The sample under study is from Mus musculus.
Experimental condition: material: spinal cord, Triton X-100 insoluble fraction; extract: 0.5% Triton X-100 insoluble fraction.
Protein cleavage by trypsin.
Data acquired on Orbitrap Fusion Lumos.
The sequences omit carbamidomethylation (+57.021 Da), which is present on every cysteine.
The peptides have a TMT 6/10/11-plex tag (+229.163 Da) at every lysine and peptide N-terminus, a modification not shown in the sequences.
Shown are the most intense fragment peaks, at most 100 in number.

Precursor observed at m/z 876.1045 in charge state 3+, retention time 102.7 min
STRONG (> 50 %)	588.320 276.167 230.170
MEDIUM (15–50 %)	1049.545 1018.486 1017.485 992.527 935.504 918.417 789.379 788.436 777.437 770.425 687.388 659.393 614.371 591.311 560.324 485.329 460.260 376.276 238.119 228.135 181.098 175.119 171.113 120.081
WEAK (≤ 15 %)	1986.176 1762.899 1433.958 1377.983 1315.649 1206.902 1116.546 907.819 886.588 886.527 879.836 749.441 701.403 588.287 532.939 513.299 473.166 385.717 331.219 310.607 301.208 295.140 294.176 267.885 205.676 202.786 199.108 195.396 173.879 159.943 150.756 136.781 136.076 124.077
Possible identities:
1) TEQVTFGGPTAQVVEM(ox)DLSDTR (confidence 99%)
Mods: oxidation on M16
Chemical formula: C108[13C]4H181N28[15N]O41S
Theoretical neutral mass: 2625.2795 Da
Explained intensity: 64%
Cleavages seen: 11 of 21
Observed mass: 2625.292 Da
Peak labels:
- y1, 175.12
- y2, 276.17
- y5, 591.31
- y14²⁺, 789.38
- b1, 331.22
- b2, 460.26
- b3, 588.32
- b4, 687.39
- b5, 788.44
- b6, 935.50
- b7, 992.53
- b8, 1049.55
- y8-CH4SO, 918.42
- y9-CH4SO, 1017.49
- y12-CH4SO, 1315.65
- b5-H2O, 770.43
- a3, 560.32
- a4, 659.39
- internal PT-CO, 171.11
- internal PT-H2O, 181.10
- internal PT, 199.11
- internal QV, 228.14
- F immonium, 120.08
- whole tag, 230.17
- y9-CH4SO+i, 1018.49